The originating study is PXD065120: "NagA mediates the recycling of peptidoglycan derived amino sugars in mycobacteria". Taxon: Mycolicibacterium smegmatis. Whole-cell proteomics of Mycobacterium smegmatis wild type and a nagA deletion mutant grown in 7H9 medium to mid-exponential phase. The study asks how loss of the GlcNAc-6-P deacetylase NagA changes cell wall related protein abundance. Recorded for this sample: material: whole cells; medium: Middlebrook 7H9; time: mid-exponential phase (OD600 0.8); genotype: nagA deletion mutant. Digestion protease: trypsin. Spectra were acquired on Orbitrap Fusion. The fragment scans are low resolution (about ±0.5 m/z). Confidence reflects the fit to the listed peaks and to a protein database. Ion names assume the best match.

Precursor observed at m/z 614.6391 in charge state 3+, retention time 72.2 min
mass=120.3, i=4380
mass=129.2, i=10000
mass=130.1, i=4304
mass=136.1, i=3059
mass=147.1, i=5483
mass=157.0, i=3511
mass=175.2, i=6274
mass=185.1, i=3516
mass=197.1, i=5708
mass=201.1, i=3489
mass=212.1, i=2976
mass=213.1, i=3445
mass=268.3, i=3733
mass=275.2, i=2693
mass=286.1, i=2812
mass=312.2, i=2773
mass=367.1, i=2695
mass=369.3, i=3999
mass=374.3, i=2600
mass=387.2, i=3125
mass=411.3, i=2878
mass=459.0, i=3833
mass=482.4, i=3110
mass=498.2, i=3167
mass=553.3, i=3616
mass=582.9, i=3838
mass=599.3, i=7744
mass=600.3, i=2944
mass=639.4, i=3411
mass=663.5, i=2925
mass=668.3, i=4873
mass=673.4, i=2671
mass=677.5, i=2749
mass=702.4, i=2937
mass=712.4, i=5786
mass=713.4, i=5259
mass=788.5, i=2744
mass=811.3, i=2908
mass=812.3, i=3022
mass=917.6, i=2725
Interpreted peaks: 120.3 = imm(F); 157.0 = a2 or y1-H2O; 175.2 = y1; 185.1 = b2; 286.1 = b3; 312.2 = y2; 367.1 = b4-H2O; 411.3 = y3; 482.4 = y4; 498.2 = b5; 553.3 = y5; 599.3 = y11++; 668.3 = y6
ID: SPTVIFDDADLDAAVHR, probability 0.99
Explained intensity: 33%